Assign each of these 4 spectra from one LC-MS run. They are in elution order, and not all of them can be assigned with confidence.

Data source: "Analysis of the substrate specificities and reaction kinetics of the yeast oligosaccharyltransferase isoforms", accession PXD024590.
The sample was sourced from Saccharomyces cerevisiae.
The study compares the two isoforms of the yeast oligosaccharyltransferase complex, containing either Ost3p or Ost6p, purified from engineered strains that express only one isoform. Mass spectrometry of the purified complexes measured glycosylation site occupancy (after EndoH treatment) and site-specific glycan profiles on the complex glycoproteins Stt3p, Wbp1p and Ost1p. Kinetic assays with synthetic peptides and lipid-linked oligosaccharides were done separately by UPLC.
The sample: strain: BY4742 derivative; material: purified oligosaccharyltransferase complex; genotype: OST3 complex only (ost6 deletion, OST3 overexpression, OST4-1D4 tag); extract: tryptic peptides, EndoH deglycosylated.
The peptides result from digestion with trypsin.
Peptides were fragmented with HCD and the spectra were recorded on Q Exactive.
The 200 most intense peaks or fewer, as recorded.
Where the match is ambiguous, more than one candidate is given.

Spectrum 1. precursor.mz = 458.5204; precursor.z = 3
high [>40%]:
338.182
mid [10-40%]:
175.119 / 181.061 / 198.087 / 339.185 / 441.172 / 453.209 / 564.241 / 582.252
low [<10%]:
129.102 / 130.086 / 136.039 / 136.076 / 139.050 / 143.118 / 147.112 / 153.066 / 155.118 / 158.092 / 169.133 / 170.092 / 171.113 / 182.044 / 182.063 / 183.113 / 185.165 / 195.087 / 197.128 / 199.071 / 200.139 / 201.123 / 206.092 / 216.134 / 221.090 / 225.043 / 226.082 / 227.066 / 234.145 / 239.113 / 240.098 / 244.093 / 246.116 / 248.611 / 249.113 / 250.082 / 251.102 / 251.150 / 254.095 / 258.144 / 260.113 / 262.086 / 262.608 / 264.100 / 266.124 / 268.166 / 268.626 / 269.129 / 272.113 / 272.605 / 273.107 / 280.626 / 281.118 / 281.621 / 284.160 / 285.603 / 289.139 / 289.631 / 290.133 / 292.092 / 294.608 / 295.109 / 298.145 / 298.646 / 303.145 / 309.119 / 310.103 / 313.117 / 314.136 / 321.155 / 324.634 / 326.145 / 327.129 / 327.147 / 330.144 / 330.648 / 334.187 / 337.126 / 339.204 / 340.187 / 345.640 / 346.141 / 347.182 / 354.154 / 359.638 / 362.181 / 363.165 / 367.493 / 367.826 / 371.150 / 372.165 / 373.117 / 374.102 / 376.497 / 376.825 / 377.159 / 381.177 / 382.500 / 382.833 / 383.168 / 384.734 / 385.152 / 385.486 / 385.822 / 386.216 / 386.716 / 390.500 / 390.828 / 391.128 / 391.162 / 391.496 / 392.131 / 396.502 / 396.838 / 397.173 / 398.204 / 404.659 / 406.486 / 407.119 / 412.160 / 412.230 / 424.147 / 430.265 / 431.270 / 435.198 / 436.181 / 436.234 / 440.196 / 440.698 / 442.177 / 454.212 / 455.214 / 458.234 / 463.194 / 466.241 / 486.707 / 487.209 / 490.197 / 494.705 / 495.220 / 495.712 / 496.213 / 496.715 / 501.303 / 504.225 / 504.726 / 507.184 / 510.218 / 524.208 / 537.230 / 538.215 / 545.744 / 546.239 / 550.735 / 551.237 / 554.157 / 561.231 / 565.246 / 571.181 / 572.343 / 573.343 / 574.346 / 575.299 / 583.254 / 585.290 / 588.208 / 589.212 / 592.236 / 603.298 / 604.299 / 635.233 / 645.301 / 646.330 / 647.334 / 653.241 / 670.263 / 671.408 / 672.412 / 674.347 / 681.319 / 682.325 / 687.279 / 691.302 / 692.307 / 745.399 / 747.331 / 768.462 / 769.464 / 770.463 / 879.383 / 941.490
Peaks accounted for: no assignments
Top hit: unknown
Several fragments fit a peptide of similar m/z: NLHTHPVAAPVSK, charge 3, m/z 457.59; its peaks: 147.112: y1+ | 234.145: y2+ | 430.265: y4+ | 466.241: b4+ | 501.303: y5+ | 572.343: y6+ | 603.298: b5+ | 671.408: y7+ | 768.462: y8+ | 941.490: b9+

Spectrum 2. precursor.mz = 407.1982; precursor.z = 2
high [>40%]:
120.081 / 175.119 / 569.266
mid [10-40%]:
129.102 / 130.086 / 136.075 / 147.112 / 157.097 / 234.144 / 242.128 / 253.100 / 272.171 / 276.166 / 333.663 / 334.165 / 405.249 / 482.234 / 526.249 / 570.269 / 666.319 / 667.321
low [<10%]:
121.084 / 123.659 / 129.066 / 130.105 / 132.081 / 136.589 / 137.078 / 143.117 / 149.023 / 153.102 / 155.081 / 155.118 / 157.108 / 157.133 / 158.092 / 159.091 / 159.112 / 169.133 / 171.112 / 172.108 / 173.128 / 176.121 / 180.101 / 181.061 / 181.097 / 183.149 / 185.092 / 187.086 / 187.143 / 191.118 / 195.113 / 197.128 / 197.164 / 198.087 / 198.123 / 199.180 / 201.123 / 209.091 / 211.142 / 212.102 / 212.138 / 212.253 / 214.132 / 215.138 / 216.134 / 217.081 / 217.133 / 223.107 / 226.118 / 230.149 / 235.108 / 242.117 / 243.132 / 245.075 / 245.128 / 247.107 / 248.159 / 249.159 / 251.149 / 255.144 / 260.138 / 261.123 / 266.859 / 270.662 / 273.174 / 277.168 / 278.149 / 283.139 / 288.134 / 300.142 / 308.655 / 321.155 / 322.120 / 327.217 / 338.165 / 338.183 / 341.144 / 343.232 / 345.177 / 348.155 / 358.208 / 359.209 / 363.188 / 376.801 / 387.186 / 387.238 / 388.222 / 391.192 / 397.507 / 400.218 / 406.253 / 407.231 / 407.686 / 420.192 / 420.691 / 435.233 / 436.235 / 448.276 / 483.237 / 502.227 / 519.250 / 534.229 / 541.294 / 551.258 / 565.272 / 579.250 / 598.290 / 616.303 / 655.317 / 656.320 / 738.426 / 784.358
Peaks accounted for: 175.119: y1+ | 338.183: y2+ | 482.234: y4+ | 569.266: y5+ | 666.319: y6+ | 333.663: y6++ | 245.128: b2+ | 157.108: y1-H2O+ | 158.092: y1-NH3+ | 321.155: y2-NH3+ | 551.258: y5-H2O+ | 217.133: a2+ | 157.097: int PS-CO | 185.092: int PS | 120.081: immonium F | 136.075: immonium Y | 121.084: immonium F M+1 | 137.078: immonium Y M+1 | 176.121: y1+ M+1 | 334.165: y6++ M+1 | 483.237: y4+ M+1 | 570.269: y5+ M+1 | 667.321: y6+ M+1
Top hit: FPSGSYR (75%)

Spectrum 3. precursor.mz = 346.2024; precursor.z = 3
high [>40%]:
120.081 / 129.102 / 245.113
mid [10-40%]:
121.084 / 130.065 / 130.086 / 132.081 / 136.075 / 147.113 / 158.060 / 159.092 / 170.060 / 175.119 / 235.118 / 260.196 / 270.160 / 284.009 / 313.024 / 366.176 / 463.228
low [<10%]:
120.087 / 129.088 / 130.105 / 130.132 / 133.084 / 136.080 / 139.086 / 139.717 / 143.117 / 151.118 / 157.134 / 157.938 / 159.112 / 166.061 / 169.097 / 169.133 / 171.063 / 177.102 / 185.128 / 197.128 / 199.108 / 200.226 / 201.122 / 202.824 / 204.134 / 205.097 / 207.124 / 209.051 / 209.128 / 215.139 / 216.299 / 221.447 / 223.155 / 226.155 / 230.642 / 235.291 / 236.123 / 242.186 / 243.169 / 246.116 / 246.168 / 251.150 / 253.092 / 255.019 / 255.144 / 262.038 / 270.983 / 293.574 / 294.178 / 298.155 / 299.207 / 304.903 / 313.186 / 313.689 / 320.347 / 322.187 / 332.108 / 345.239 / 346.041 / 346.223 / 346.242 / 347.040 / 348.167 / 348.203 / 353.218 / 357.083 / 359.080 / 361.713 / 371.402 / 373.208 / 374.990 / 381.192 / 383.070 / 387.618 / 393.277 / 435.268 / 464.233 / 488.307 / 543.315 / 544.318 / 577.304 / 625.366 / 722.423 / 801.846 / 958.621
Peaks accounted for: 147.113: y1+ | 260.196: y2+ | 488.307: y4+ | 625.366: y5+ | 313.186: y5++ | 209.128: y5+++ | 722.423: y6+ | 361.713: y6++ | 129.102: y1-H2O+ | 130.086: y1-NH3+ | 242.186: y2-H2O+ | 243.169: y2-NH3+ | 298.155: b2-NH3+ | 159.092: immonium W | 130.105: y1-H2O+ M+1
Top hit: WKPHIDIK (85%)
Molecular formula: C50H77N13O11 | Mass error: -1.1 ppm | Matched intensity: 32% | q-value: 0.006

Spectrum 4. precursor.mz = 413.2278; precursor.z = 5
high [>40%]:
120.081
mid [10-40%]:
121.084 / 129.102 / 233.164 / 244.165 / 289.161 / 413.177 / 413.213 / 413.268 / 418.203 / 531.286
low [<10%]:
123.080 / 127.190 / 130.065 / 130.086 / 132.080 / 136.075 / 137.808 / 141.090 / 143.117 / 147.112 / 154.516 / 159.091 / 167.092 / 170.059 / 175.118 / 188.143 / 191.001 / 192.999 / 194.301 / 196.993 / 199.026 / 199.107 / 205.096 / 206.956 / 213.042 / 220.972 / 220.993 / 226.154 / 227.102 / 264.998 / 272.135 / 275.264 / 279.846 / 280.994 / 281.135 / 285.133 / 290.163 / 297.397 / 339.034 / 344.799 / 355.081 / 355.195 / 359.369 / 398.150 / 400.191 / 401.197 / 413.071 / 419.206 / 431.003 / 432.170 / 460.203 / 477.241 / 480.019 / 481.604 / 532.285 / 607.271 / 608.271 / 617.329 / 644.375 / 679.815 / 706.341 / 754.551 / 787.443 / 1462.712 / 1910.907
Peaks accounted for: no assignments
Top hit: unidentified